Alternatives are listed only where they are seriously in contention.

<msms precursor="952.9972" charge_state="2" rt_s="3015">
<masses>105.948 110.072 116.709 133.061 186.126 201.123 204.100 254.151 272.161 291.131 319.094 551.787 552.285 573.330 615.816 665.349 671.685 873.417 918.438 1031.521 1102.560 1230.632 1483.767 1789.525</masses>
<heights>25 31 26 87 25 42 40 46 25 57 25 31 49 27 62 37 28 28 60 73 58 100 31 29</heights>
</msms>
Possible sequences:
1. KEITTSEEIAQVATISAN 99%
Mods: none
Calculated mass: 1903.9739 Da
Matched intensity: 75%
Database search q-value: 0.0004
Protein: Heat shock protein 60, mitochondrial (HSP60, P19882)
Location: 157-174
Taxon: Saccharomyces cerevisiae
Observed mass: 1903.980 Da
Termini: one end was not made by the enzyme
Matched peaks: {"133.061": "y1", "204.100": "y2", "291.131": "y3", "573.330": "b5", "918.438": "b8", "1031.521": "b9", "1102.560": "b10", "551.787": "b10^2+", "1230.632": "b11", "615.816": "b11^2+", "665.349": "b12^2+", "1483.767": "b14-H2O", "201.123": "internal IS", "254.151": "internal VAT-H2O", "272.161": "internal VAT"}

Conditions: Source organism: Saccharomyces cerevisiae. Sample conditions: material: mitochondria; genotype: wild type; method: Orbitrap Exploris 480, DDA positive mode. Protein digestion was performed with trypsin. MS2 fragmentation method: HCD.